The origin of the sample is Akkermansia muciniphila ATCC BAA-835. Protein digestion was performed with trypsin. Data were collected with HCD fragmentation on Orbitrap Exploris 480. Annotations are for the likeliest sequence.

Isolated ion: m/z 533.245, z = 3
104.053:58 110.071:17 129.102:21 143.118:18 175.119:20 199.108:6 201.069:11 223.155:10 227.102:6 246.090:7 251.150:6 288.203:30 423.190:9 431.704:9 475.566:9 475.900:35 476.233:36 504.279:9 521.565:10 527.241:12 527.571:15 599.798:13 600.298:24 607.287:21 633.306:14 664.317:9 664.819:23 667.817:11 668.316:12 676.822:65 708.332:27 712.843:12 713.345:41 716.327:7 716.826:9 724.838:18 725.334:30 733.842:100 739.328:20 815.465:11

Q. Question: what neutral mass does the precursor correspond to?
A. Subtract 1.00728 from the m/z and multiply the result by 3: 1596.713 Da.

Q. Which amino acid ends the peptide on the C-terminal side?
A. Arginine (R).

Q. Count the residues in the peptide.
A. A total of 13 residues.

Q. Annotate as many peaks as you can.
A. 175.119: y1 +R; 288.203: y2 +L; 504.279: y4 +SE; 607.287: y5 +C; 708.332: y6 +T; 633.306: y10++; 676.822: y11++ +S; 733.842: y12++ +N; 246.090: b2 +MN; 667.817: y11-H2O++; 724.838: y12-H2O++; 725.334: y12-NH3++; 527.241: precursor-H2O+++; 527.571: precursor-NH3+++; 104.053: immonium M; 110.071: immonium H; 668.316: y11-H2O++ isotope

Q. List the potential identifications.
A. MNSYRTHTCSELR (confidence 99%)

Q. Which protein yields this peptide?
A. Aspartate--tRNA(Asp/Asn) ligase (aspS, B2UKU7), residues 1 to 13.

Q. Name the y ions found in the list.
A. y1, y2, y4, y5, y6, y10, y11 and y12.